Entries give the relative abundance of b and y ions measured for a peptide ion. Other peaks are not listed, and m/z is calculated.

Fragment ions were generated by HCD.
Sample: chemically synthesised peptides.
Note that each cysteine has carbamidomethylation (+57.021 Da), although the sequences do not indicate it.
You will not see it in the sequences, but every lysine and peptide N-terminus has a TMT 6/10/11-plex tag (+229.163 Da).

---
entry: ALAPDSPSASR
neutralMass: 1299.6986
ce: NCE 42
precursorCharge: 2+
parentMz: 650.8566
m_z: [301.207, 604.305, 414.291, 485.328, 175.119, 697.408, 816.385, 517.273, 784.440, 887.422, 262.151, 1000.506, 333.188, 420.220, 719.332, 968.525, 408.696]
intensity: [100, 100, 74, 65, 41, 31, 14, 13, 13, 9, 7, 7, 5, 3, 3, 2, 1]
ion: ["b1", "y6", "b2", "b3", "y1", "b5", "y8", "y5", "b6", "y9", "y2", "y10", "y3", "y4", "y7", "b8", "y8(2+)"]

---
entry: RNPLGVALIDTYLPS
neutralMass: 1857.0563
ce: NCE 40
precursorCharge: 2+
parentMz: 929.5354
m_z: [639.890, 525.835, 203.103, 469.293, 582.377, 1278.773, 690.414, 937.578, 1050.662, 500.314, 386.271, 866.541, 767.473, 316.187, 710.451, 771.946, 1163.746, 1379.821]
intensity: [100, 55, 54, 49, 16, 15, 14, 12, 10, 6, 5, 5, 4, 3, 2, 2, 2, 2]
ion: ["b10(2+)", "b8(2+)", "y2", "b7(2+)", "b9(2+)", "b10", "b11(2+)", "b7", "b8", "b2", "b1", "b6", "b5", "y3", "b4", "b12(2+)", "b9", "b11"]

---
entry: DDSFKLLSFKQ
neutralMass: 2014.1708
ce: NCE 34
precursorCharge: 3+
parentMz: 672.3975
m_z: [460.224, 778.484, 639.379, 582.837, 345.197, 738.435, 526.295, 835.998, 851.519, 504.334, 682.895, 651.403, 661.434, 964.603, 756.429, 694.325, 147.076]
intensity: [100, 95, 56, 51, 45, 39, 37, 34, 29, 26, 22, 19, 15, 15, 13, 9, 7]
ion: ["b2", "y9(2+)", "b7(2+)", "b6(2+)", "b1", "y4", "b5(2+)", "y10(2+)", "y5", "y2", "b8(2+)", "y3", "y7(2+)", "y6", "b9(2+)", "b4", "y1"]

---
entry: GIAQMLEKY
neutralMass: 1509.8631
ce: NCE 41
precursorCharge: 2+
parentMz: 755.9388
m_z: [599.371, 287.192, 730.412, 400.276, 471.313, 539.339, 972.539, 843.496, 668.382, 781.466, 912.506, 1111.602, 1040.565, 665.402, 182.081]
intensity: [100, 64, 61, 54, 47, 42, 42, 39, 28, 27, 22, 19, 10, 8, 5]
ion: ["b4", "b1", "b5", "b2", "b3", "y2", "b7", "b6", "y3", "y4", "y5", "y7", "y6", "b8(2+)", "y1"]